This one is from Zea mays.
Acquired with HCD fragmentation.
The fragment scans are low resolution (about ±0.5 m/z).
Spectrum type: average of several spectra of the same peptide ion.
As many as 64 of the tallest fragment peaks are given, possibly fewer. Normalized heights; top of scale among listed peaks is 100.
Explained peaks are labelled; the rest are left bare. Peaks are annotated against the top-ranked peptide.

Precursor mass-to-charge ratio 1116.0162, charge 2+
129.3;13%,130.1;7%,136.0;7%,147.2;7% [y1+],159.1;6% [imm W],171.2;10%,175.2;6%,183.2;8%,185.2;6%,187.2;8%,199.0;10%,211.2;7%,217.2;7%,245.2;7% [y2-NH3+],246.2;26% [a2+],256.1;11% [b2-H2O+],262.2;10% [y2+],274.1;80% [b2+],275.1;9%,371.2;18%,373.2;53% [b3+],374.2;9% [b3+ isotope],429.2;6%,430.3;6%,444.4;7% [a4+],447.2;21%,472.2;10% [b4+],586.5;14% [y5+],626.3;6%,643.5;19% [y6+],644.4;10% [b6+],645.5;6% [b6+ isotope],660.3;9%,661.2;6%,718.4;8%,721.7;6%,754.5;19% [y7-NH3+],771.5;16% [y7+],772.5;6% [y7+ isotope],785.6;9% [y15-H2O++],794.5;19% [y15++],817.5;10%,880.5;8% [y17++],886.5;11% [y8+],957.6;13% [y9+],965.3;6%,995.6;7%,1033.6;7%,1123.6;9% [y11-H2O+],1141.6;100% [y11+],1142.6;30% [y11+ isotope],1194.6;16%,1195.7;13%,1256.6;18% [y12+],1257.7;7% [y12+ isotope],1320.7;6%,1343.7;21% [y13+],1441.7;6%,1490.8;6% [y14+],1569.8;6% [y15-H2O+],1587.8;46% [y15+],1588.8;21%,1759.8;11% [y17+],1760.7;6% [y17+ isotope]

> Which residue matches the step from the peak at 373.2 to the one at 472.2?
The separation is 99.0, consistent with valine (V) at residue mass 99.1.

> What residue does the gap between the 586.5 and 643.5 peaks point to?
It works out to 57.0, which fits glycine (G) (residue mass 57.0).

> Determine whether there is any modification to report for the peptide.
Negative.

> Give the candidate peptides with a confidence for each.
SWVVGDPFSDPSADQGPQVDK (prob. 99%)

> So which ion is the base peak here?
m/z 1141.6 is identified as y11+, representing the last 11 residues (PSADQGPQVDK), charge 1+.